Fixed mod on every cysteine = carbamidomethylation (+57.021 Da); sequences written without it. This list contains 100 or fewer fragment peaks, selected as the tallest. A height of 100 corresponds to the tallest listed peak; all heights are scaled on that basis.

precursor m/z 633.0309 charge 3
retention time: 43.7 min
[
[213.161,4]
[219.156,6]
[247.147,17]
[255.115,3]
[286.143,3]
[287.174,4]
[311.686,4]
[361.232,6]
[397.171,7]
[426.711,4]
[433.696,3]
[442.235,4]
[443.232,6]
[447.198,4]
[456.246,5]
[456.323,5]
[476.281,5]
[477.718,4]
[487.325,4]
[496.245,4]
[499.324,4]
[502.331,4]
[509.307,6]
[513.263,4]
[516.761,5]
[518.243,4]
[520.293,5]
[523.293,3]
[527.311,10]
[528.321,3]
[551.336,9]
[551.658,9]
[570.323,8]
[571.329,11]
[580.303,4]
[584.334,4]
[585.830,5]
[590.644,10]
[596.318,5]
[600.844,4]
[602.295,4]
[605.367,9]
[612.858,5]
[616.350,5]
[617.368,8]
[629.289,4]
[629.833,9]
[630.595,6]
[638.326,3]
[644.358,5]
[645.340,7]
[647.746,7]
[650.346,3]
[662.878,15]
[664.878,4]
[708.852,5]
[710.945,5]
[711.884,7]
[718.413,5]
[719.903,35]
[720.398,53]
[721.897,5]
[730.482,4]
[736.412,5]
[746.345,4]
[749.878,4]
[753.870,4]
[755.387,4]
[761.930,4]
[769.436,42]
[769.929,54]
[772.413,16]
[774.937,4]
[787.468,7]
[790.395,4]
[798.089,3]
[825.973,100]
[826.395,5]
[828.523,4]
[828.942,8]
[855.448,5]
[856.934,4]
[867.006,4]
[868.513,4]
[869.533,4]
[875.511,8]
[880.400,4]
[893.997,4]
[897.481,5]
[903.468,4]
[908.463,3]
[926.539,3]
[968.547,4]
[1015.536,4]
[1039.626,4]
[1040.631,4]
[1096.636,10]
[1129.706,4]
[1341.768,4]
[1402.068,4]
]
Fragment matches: 570.323 = y4 | 926.539 = y7 +DKI | 1039.626 = y8 +L | 1096.636 = y9 +G | 605.367 = y10++ +L | 662.878 = y11++ +D | 719.903 = y12++ +N | 769.436 = y13++ +V | 825.973 = y14++ +L | 875.511 = y15++ +V | 247.147 = b2 +FV | 867.006 = y15-NH3++ | 720.398 = y12++ isotope | 1040.631 = y8 isotope
Match: FVLVNDLGLDKIFIYK
Match confidence: 99%
Also possible: -
PTMs: none; Calculated monoisotopic mass: 1896.0761 Da; Cleavages seen: 10 of 15; Precursor neutral mass: 1896.071 Da; Order not fixed by the main ion series: D10-I12, F13-K16

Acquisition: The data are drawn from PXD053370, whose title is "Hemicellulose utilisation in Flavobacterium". Sample source (organism): Flavobacterium sp. F52. Recorded for this sample: strain: DSM2064 (UW101); material: whole cells; medium: minimal A medium with glucose. Peptides were generated by digestion with trypsin. Acquired on Orbitrap Fusion.